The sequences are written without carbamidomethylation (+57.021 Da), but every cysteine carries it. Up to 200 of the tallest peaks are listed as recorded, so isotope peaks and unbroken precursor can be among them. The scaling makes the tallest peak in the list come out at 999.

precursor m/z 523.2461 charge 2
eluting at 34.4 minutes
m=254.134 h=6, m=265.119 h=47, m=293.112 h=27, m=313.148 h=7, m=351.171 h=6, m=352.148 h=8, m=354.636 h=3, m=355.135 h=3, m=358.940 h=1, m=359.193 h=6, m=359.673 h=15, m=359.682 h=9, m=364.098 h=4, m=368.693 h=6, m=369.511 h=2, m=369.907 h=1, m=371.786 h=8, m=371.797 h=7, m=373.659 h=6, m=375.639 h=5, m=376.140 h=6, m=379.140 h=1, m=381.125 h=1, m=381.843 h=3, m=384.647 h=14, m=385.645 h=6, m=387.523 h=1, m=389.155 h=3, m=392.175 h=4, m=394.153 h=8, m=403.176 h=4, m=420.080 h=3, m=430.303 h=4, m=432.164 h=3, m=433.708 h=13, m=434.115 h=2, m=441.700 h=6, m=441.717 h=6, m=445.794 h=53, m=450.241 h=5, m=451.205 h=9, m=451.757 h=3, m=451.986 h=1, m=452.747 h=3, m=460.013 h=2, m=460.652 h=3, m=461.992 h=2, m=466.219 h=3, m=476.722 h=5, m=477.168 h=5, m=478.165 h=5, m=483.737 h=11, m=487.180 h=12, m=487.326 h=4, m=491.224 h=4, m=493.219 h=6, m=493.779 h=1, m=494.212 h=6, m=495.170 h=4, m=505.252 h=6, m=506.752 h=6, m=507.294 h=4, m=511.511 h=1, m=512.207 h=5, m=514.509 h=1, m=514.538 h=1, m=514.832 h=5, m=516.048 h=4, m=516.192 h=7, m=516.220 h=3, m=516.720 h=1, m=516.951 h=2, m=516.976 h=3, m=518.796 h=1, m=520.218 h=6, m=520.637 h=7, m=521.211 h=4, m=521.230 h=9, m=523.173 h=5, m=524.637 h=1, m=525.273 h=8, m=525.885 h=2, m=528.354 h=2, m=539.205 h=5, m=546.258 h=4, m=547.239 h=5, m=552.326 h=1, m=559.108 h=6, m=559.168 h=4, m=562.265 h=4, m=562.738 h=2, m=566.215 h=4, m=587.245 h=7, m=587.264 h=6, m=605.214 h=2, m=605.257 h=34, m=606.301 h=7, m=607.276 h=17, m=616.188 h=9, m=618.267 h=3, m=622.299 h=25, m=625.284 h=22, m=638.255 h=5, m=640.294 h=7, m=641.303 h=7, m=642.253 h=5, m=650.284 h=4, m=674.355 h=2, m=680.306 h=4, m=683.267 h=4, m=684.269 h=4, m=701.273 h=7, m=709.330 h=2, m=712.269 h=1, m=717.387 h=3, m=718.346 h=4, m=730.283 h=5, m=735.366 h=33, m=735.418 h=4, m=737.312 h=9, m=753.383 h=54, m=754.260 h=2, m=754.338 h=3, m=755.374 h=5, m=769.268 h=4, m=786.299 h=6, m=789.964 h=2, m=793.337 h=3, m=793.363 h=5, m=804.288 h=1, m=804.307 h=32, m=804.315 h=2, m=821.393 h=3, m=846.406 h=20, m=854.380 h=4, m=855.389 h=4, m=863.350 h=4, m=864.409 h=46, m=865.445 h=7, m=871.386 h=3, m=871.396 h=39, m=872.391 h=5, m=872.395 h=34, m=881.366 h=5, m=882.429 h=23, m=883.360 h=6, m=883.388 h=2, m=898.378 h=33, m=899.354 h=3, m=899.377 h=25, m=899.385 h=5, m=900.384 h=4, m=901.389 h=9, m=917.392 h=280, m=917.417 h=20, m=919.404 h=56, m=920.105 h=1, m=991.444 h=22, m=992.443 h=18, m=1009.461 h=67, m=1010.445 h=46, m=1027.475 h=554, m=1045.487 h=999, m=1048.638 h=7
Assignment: YELDGLGLK plus a calcium ion in place of two protons (+37.947 Da), site not determined
P(correct): 40%
Neutral mass: 1044.478 Da
Annotated peaks: 265.12 a2, 293.11 b2, 430.30 y4, 441.72 y8^2, 487.33 y5, 559.17 b4, 616.19 b5, 622.30 y6-H2O, 640.29 y6, 735.37 y7-H2O, 753.38 y7, 786.30 b7, 864.41 y8-H2O, 881.37 b8-H2O, 882.43 y8, 1045.49 precursor

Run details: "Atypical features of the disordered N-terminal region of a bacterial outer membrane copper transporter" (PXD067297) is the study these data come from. The sample derives from Caulobacter vibrioides NA1000. Caulobacter vibrioides strains with mutated or truncated PcoB (outer membrane copper transporter) and PcoA were compared by proteomics of periplasmic/outer membrane fractions. The study asks how the PcoB N-terminal domain affects PcoA and PcoB abundance and stability. Sample details: strain: NA1000; medium: PYE. The protease used was trypsin. Note that the instrument was timsTOF Pro.